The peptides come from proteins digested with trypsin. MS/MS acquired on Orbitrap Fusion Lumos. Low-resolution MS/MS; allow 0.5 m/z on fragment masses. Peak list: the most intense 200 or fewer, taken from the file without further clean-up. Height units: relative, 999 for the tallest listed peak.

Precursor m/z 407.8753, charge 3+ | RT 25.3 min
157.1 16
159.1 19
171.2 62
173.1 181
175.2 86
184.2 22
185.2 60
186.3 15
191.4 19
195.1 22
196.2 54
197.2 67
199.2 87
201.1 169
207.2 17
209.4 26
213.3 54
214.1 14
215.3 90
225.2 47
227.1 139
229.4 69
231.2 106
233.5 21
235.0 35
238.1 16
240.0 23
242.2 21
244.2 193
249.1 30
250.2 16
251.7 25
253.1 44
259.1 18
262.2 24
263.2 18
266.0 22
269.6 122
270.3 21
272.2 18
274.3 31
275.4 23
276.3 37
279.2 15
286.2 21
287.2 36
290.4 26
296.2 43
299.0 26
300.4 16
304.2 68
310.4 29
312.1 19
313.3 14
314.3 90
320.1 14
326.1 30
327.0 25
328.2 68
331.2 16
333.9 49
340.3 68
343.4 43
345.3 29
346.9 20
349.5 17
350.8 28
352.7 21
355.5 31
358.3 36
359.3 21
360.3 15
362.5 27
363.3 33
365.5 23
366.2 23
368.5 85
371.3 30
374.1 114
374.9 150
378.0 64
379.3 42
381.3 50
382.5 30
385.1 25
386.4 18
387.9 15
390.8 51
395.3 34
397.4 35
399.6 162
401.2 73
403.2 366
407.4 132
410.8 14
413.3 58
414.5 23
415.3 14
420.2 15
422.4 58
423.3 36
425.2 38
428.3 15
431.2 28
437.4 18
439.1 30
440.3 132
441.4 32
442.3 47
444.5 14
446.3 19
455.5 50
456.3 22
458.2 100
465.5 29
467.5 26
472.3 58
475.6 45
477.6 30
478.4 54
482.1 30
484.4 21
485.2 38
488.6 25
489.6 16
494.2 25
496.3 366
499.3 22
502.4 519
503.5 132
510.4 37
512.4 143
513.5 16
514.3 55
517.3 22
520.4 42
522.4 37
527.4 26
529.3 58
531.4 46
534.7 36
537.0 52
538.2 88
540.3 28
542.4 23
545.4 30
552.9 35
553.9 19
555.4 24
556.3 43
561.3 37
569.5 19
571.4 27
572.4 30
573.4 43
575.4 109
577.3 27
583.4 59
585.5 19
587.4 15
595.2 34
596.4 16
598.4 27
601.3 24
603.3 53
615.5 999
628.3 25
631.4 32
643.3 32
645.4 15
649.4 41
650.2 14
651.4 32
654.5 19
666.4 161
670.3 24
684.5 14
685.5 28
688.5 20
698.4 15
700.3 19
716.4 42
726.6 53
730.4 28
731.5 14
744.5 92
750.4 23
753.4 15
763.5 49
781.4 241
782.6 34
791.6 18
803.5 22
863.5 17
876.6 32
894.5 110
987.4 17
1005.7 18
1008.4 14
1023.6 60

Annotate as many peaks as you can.
244.2 [y2]; 381.3 [y3]; 496.3 [y4]; 666.4 [y6]; 781.4 [y7]; 894.5 [y8]; 1023.6 [y9]; 512.4 [y9^2+]; 199.2 [b2]; 328.2 [b3]; 556.3 [b5]; 227.1 [y2-NH3]; 269.6 [b5-H2O^2+]; 538.2 [b10^2+ or b5-H2O]; 782.6 [y7 isotope]

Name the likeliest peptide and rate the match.
  TPEIDGIDHPK	0.99

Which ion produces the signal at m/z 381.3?
m/z: 381.3 | Ion: y3 | Description: the last 3 residues (HPK), charge 1+